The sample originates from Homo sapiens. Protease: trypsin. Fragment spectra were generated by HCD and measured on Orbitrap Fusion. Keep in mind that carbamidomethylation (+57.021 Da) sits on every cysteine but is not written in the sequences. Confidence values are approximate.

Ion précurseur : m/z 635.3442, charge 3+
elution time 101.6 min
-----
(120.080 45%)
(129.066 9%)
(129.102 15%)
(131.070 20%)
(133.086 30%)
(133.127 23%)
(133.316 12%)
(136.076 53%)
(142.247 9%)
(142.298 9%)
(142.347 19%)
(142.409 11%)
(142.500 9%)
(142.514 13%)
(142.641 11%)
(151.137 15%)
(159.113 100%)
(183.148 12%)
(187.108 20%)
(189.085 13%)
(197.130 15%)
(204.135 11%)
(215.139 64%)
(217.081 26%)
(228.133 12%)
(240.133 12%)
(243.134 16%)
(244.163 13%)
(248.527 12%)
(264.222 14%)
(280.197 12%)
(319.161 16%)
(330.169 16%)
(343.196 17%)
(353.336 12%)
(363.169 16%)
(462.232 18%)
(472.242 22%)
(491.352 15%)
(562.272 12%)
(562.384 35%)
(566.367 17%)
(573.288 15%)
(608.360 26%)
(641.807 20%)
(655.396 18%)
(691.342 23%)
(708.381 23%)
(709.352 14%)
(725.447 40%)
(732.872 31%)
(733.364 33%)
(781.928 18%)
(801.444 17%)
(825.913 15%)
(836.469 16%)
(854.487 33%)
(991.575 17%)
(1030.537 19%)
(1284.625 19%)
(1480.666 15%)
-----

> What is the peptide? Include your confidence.
ELVFK(+4.03)EDGQEYAQVIK(+4.03) (almost certain)

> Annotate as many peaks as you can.
- y1 +K(+4.03), 151.137
- y2 +I, 264.222
- y4 +QV, 491.352
- y5 +A, 562.384
- y6 +Y, 725.447
- y7 +E, 854.487
- y12^2+, 708.381
- b2 +EL, 243.134
- y1-18, 133.127
- y7-18, 836.469
- a2, 215.139
- internal-YAQV, 462.232
- imm. F, 120.080
- imm. Y, 136.076